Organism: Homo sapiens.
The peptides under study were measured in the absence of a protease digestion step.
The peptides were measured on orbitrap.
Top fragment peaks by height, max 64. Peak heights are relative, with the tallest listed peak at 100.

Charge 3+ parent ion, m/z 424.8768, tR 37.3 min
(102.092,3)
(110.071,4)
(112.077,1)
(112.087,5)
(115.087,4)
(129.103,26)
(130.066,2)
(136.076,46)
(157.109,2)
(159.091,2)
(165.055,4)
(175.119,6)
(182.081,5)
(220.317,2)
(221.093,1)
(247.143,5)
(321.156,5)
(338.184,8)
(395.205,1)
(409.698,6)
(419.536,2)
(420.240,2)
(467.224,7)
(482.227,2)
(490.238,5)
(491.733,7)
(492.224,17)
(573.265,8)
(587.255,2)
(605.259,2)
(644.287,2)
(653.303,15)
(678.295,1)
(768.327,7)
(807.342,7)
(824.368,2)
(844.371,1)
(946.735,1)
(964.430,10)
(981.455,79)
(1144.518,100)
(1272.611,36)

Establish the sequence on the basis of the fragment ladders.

The precursor ion (m/z 424.8768, charge 3+) has a neutral mass of 1271.609 Da.

Beginning at water plus a proton (19.018), read the y ions from the C-terminus:
y1 182.081: +163.063 = Y
y2 338.184: +156.103 = R
y3 467.224: +129.040 = E
y4 653.303: +186.079 = W
y5 768.327: +115.024 = D
y7 981.455: +213.128 = a gap, perhaps G + R, or N + V
y8 1144.518: +163.063 = Y
Taking the last y ion from MH+ leaves 128.10 = K

Result: KY{213.128}DWERY, incomplete where a mass is shown.

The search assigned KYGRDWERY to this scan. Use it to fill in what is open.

213.128 = GR (calculated 213.123)
Peptide mass: 1271.605 Da (calculated).

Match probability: 99%
Interpreted peaks: 112.09 -> immonium R-NH3, 136.08 -> immonium Y, 159.09 -> immonium W, 182.08 -> y1+, 221.09 -> int(YG), 321.16 -> y2-NH3+, 338.18 -> y2+, 467.22 -> y3+, 482.23 -> y7-H2O++, 492.22 -> int(YGRD), 587.26 -> int(RDWE), 653.30 -> y4+, 768.33 -> y5+, 964.43 -> y7-NH3+, 981.46 -> y7+, 1144.52 -> y8+, 1272.61 -> precursor+